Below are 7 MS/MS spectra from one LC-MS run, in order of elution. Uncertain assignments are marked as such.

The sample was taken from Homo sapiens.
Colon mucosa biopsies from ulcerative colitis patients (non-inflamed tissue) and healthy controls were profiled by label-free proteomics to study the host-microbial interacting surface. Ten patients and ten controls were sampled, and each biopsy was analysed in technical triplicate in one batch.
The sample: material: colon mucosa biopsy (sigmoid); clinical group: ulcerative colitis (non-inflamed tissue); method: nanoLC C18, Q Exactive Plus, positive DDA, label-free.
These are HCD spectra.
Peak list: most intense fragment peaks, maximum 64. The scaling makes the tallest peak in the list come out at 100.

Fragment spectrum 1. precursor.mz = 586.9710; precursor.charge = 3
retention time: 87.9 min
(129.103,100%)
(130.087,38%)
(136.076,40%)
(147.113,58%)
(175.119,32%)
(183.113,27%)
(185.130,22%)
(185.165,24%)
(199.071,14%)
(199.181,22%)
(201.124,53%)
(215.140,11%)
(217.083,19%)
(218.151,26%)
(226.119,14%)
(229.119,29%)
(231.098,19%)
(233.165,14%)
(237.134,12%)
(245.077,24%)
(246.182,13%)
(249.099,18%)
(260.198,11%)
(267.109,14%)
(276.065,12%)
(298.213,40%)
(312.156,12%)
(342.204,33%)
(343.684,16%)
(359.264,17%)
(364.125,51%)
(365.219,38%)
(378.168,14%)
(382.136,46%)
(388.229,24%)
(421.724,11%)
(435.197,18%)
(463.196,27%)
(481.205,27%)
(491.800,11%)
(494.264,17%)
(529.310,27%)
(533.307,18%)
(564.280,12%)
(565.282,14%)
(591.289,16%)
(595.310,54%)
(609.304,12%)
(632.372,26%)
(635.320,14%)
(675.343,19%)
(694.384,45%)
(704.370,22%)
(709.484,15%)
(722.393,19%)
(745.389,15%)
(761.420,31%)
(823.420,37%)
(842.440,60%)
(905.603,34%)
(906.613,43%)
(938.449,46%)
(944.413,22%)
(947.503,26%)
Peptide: EDHVKLVN[Deamidated]EVTEFAK
Confidence in the match: 99%
Precursor error: +4.3 ppm; Species: Homo sapiens; Order not fixed by the main ion series: E1-D2, L6-V7
Peak assignments: 129.103 -> y(1)-H2O, 147.113 -> y(1), 595.310 -> y(5), 201.124 -> y(2)-NH3, 364.125 -> b(3)-H2O, 382.136 -> b(3), 938.449 -> y(8), 694.384 -> y(6), 130.087 -> y(1)-NH3, 365.219 -> y(3), 823.420 -> y(7), 229.119 -> int. EV, 463.196 -> b(4)-H2O, 183.113 -> y(3)^2, 481.205 -> b(4), 218.151 -> y(2), 245.077 -> b(2), 704.370 -> b(6)-H2O, 217.083 -> a(2), 231.098 -> int. TE, 494.264 -> y(4), 591.289 -> b(5)-H2O, 378.168 -> int. TEF, 237.134 -> int. HV, 609.304 -> b(5)

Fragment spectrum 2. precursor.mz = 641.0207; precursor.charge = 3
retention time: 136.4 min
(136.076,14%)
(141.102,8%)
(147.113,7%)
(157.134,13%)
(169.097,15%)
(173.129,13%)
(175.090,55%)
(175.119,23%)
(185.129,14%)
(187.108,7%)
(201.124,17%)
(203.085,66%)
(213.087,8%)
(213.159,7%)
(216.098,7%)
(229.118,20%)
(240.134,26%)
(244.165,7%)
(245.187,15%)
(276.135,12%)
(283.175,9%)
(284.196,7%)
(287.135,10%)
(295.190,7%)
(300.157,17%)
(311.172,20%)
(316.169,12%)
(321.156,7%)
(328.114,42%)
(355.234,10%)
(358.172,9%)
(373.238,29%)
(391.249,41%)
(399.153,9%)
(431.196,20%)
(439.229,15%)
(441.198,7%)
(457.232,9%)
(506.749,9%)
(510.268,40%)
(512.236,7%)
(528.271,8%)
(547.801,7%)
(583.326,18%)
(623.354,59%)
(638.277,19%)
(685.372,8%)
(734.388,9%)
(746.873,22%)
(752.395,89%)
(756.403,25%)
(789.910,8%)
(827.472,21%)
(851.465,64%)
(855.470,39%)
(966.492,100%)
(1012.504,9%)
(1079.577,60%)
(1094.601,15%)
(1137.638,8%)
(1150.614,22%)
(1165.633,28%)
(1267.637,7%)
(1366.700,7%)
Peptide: AMLGVK[Acetyl]LSLDVEIATYR
Confidence in the match: 80%
Next best: [Acetyl]-AMLGVKLSLDVEIATYR [15%]
Species: Homo sapiens
Peak assignments (best match): 966.492 -> y(8), 752.395 -> y(6), 203.085 -> b(2), 851.465 -> y(7), 1079.577 -> y(9), 623.354 -> y(5), 175.090 -> a(2), 510.268 -> y(4), 175.119 -> y(1), 229.118 -> int. LD, 201.124 -> int. LS, 439.229 -> y(3), 185.129 -> int. IA, 136.076 -> immonium Y, 157.134 -> int. IA-CO, 173.129 -> int. LS-CO, 316.169 -> b(3), 734.388 -> y(6)-H2O, 457.232 -> int. LDVE, 284.196 -> int. K[Acetyl]L, 321.156 -> y(2)-NH3

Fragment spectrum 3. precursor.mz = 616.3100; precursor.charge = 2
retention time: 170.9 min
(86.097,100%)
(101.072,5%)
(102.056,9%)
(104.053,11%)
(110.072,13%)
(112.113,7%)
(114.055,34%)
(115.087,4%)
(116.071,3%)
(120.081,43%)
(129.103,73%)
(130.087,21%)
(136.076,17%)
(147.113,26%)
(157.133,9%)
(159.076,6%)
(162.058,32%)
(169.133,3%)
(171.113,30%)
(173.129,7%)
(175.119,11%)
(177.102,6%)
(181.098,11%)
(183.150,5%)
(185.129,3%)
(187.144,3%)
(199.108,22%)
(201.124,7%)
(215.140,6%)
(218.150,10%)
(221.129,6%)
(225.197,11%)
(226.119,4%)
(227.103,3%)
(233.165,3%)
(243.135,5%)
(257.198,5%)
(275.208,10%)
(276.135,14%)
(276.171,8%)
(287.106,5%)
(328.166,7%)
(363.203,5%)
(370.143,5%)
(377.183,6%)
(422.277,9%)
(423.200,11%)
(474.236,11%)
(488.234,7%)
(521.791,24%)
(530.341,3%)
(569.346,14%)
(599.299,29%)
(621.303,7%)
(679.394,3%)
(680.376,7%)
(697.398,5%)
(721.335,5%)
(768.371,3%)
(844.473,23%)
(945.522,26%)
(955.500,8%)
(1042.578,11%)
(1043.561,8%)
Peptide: [Acetyl]-M[Oxidation]PTFQFFKK
Confidence in the match: 90%
Precursor error: -4.3 ppm; Species: Homo sapiens; Order not fixed by the main ion series: none
Peak assignments: 129.103 -> y(1)-H2O, 120.081 -> immonium F, 162.058 -> a(1), 945.522 -> y(7), 147.113 -> y(1), 521.791 -> y(8)^2, 844.473 -> y(6), 130.087 -> y(1)-NH3, 569.346 -> y(4), 474.236 -> int. PTFQ, 1042.578 -> y(8), 423.200 -> int. FQF, 104.053 -> immonium M, 275.208 -> y(2), 422.277 -> y(3), 680.376 -> y(5)-NH3, 621.303 -> int. PTFQF, 377.183 -> int. TFQ, 370.143 -> b(3)-H2O, 697.398 -> y(5), 287.106 -> b(2), 101.072 -> immonium Q, 257.198 -> y(2)-H2O, 768.371 -> int. PTFQFF

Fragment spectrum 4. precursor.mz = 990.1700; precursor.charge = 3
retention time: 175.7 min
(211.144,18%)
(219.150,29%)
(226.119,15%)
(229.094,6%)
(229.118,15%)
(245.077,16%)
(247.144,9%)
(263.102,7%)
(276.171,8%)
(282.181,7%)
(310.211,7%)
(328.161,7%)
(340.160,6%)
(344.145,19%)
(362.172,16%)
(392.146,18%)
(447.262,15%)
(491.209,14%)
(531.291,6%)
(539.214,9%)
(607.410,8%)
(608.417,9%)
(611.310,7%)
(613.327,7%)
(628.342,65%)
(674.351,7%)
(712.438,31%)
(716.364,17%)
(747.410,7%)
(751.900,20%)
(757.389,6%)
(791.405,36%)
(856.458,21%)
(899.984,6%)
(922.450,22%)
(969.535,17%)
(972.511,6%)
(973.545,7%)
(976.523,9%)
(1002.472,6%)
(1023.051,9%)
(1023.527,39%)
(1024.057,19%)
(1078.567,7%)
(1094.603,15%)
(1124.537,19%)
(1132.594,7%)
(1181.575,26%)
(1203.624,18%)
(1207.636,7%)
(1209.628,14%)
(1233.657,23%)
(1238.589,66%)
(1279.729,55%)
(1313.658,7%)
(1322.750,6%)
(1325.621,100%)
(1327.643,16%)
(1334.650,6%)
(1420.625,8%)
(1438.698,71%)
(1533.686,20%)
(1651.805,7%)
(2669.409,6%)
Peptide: DIDIRKDLYANNVLSGGTTMYPGIADR
Confidence in the match: 99%
Precursor error: +4.1 ppm; Order not fixed by the main ion series: D1-I2, I4-R5, K6-D7, G23-R27
Peak assignments: 1325.621 -> y(13), 1438.698 -> y(14), 1238.589 -> y(12), 628.342 -> y(6), 791.405 -> y(7), 1181.575 -> y(11), 922.450 -> y(8), 856.458 -> b(7), 1124.537 -> y(10), 344.145 -> b(3), 1203.624 -> b(10), 716.364 -> b(12)^2, 969.535 -> b(8), 229.118 -> b(2), 1132.594 -> b(9), 1651.805 -> y(16), 611.310 -> y(6)-NH3, 328.161 -> int. NNV, 613.327 -> b(5), 531.291 -> y(5), 229.094 -> int. NN, 757.389 -> b(13)-NH3^2

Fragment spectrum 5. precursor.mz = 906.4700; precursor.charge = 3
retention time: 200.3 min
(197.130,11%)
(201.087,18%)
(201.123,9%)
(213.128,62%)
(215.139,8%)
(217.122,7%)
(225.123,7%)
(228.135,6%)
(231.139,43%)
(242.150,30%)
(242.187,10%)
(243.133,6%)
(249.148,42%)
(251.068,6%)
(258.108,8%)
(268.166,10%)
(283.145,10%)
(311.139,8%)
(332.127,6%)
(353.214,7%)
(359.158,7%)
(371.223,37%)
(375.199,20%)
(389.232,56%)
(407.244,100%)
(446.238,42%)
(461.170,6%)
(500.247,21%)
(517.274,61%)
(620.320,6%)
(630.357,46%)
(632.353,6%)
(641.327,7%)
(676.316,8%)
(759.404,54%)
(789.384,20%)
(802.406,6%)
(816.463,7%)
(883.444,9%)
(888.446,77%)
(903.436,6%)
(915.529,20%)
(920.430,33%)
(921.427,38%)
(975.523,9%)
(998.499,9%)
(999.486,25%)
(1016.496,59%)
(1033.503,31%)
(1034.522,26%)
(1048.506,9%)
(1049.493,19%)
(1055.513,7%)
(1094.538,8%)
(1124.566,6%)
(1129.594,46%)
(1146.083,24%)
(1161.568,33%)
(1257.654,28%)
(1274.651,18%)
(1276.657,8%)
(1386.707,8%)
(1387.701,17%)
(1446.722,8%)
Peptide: [Acetyl]-EKKLKSMEAEMIQLQEELAAAER
Confidence in the match: 90%
Precursor error: +3.9 ppm; Species: Homo sapiens; Order not fixed by the main ion series: E1-I12, A21-R23
Peak assignments: 888.446 -> y(8), 517.274 -> y(5), 1016.496 -> y(9), 759.404 -> y(7), 1129.594 -> y(10), 630.357 -> y(6), 446.238 -> y(4), 1257.654 -> y(11), 999.486 -> y(9)-NH3, 500.247 -> y(5)-NH3, 375.199 -> y(3), 998.499 -> y(9)-H2O, 461.170 -> int. MEAE, 332.127 -> int. MEA, 620.320 -> y(11)-H2O^2

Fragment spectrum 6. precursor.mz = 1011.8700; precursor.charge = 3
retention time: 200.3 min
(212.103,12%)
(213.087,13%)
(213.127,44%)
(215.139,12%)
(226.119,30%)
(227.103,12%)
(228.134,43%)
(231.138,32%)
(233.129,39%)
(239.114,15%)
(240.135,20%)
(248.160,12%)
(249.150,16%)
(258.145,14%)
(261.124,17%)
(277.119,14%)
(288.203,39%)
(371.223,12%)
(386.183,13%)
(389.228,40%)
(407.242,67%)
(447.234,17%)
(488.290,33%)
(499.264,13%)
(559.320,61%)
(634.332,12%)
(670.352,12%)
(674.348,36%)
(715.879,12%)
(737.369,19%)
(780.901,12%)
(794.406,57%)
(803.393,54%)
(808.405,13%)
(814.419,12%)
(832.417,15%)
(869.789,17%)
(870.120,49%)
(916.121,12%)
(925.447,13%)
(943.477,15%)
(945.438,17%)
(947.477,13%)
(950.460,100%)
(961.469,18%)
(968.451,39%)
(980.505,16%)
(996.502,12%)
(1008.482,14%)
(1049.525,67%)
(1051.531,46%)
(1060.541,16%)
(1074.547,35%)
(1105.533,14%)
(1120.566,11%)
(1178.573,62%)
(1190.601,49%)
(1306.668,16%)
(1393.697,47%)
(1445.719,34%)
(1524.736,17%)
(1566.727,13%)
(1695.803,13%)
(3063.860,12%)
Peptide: LLAKN[Deamidated]LPYKVTQDELKEVFEDAAEIR
Confidence in the match: 65%
Next best: LLAKNLPYKVTQDELKEVFEDAAEIR at M+1 [20%]
Species: Homo sapiens
Peak assignments (best match): 950.460 -> y(8), 1049.525 -> y(9), 1178.573 -> y(10), 559.320 -> y(5), 803.393 -> y(7), 1190.601 -> y(20)^2, 1051.531 -> y(18)-H2O^2, 288.203 -> y(2), 674.348 -> y(6), 488.290 -> y(4), 1060.541 -> y(18)^2, 1306.668 -> y(11), 832.417 -> y(14)^2, 996.502 -> y(17)^2

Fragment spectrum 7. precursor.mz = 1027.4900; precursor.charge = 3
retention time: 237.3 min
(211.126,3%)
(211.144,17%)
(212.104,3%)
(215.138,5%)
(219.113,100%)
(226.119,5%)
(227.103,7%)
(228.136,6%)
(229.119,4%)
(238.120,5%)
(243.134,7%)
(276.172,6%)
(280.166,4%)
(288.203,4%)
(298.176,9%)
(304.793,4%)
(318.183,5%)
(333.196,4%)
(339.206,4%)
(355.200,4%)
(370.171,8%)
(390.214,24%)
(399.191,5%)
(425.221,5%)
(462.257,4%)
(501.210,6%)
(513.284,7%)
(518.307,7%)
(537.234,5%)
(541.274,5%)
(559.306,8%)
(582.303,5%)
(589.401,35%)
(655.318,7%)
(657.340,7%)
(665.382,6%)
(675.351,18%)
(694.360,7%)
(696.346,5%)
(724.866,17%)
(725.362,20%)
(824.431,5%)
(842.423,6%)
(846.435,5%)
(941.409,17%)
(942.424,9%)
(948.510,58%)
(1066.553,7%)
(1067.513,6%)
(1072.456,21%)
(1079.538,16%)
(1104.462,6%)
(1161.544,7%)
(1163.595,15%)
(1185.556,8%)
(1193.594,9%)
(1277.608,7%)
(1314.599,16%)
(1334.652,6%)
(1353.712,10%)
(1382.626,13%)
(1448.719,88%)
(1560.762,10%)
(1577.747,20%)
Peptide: AFVPISGWN[Deamidated]GDNMLEPSANMPWFKGWK
Confidence in the match: 65%
Next best: AFVPISGWNGDN[Deamidated]MLEPSANMPWFKGWK [15%]
Peak assignments (best match): 219.113 -> b(2), 1448.719 -> y(12), 948.510 -> y(7), 390.214 -> y(3), 1577.747 -> y(13), 725.362 -> y(12)^2+i, 211.144 -> int. PI, 724.866 -> y(12)^2, 1079.538 -> y(8), 298.176 -> int. PIS, 1193.594 -> y(9), 370.171 -> int. PSAN, 559.306 -> int. PWFK, 227.103 -> int. EP, 518.307 -> y(4), 243.134 -> int. LE, 1334.652 -> y(11)-NH3, 276.172 -> int. FK, 501.210 -> int. PSANM, 665.382 -> y(5), 318.183 -> b(3), 215.138 -> int. LE-CO, 541.274 -> int. PISGW, 333.196 -> y(2), 355.200 -> int. PISG, 280.166 -> int. PIS-H2O